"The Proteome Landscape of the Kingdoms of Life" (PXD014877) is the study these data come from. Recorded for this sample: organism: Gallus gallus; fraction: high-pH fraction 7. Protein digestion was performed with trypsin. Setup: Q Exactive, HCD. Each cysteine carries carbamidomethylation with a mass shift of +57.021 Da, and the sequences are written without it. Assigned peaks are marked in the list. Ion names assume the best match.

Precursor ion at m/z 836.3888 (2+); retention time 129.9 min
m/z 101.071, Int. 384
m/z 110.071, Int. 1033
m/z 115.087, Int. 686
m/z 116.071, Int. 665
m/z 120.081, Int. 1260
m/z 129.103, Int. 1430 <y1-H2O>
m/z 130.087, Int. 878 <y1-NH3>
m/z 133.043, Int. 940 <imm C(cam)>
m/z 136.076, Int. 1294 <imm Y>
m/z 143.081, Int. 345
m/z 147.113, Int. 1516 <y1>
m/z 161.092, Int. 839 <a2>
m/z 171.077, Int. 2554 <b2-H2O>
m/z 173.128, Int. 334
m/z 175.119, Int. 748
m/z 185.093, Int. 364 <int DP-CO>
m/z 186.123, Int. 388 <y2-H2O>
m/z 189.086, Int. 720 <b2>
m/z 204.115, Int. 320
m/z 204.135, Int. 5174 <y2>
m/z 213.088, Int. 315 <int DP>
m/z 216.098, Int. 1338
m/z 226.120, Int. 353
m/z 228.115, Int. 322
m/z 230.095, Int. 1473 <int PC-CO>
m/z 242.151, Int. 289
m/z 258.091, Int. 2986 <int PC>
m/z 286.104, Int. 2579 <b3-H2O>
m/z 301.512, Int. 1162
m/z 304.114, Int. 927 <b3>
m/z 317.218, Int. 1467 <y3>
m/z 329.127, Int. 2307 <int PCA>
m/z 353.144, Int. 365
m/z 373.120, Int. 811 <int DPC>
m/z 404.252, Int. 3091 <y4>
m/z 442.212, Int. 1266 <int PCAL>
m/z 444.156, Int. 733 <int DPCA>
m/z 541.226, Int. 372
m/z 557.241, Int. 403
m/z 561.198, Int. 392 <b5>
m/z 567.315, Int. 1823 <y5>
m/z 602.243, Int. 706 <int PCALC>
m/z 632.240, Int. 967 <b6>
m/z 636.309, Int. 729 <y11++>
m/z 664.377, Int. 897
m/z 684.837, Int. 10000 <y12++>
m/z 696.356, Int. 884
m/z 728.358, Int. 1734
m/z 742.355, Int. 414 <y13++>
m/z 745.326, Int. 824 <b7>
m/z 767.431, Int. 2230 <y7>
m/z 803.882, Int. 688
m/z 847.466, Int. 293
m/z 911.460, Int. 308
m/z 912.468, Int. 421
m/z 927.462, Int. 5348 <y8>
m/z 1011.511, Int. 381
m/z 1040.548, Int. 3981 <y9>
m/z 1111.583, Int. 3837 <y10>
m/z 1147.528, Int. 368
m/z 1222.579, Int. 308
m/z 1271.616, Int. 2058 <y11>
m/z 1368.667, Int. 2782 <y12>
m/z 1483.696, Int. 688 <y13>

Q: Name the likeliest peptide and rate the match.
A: STDPCALCSLYSIGK
Reliability: very high
Other contenders: none